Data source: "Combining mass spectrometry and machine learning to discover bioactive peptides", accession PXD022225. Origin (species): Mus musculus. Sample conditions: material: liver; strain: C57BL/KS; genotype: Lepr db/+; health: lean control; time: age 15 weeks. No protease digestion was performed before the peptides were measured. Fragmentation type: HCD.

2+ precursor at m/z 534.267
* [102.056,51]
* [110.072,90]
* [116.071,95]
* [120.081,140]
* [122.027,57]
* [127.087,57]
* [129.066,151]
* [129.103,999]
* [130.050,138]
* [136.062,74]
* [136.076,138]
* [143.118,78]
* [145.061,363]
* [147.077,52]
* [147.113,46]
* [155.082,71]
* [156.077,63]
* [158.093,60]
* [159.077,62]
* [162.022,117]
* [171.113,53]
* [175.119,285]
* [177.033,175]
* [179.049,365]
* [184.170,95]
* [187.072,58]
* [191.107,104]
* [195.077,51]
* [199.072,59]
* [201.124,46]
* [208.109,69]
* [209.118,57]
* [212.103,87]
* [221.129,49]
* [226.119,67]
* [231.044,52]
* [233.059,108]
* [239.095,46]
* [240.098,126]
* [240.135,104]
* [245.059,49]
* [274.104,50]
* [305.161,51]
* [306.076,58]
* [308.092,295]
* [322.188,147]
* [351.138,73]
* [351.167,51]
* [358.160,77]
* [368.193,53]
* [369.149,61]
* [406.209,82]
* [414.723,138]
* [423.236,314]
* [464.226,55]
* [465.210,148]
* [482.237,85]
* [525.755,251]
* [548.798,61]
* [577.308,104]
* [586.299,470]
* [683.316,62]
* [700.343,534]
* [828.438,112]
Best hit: (pyro)-QQKNYTFR
Match confidence: 0.99
Modifications: cyclisation to pyroglutamate on the N-terminus
Explained intensity: 41%
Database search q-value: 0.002
Residues the ladder does not order: Q1-Q2
Interpreted peaks:
imm F: 120.081
imm Y: 136.076
y1-NH3: 158.093
y1: 175.119
a2: 212.103
b2: 240.098
y2-NH3: 305.161
y2: 322.188
b3-NH3: 351.167
b3: 368.193
y3-NH3: 406.209
y6(2+): 414.723
y3: 423.236
b4-H2O: 464.226
b4-NH3: 465.210
b4: 482.237
precursor-NH3(2+): 525.755
y4: 586.299
y5-NH3: 683.316
y5: 700.343
y6: 828.438